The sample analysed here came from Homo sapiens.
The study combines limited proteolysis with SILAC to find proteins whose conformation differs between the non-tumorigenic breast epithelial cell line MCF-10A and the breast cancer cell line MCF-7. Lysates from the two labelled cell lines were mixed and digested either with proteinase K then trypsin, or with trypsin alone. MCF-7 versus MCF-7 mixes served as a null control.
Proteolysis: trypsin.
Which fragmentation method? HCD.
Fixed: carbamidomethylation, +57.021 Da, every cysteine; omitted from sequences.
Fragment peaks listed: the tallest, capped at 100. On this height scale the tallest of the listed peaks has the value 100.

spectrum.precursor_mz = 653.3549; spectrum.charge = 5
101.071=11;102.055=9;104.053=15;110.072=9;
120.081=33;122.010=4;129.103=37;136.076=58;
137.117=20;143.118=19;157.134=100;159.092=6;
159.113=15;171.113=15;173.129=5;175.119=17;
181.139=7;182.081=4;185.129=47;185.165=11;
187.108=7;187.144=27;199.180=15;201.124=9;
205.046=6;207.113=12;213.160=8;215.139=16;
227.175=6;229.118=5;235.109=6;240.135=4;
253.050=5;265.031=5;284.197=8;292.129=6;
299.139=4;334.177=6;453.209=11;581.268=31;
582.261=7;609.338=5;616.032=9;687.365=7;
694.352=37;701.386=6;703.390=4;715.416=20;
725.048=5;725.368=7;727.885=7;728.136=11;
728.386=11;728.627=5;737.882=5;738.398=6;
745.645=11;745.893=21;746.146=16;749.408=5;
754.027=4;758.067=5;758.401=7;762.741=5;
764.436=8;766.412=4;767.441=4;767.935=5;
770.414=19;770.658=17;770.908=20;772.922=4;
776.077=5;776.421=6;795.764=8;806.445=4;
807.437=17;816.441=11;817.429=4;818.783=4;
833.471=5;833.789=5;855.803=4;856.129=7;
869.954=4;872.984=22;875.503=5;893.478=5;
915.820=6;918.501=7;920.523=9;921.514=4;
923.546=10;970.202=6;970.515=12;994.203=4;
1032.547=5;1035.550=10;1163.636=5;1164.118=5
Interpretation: ALVAYYQKYVDEASKKEIKDILIQYDR
Conf.: confident
Calculated mass: 3261.7285 Da
Mass error: +2.9 ppm
Explained intensity: 36%
From protein: Small ribosomal subunit protein uS9 (RPS16, P62249)
Location: 91-117
Species: Homo sapiens
Precursor neutral mass: 3261.738 Da
Stretches of unproven order: A1-L2, A4-Y5, Y6-Q7, Y9-V10, D11-K15, E17-I18, Y25-D26
Peak annotations:
157.134  a2+
136.076  immonium Y
185.129  b2+
694.352  y5+
581.268  y4+
807.437  y6+
175.119  y1+
453.209  y3+
816.441  precursor++++
101.071  immonium Q
1035.550  y8+
102.055  immonium E
920.523  y7+
284.197  b3+
915.820  y22+++
334.177  int. VAY
1163.636  y9+
1032.547  y17++
776.077  y19+++
818.783  y20+++
767.441  y12++
703.390  y11++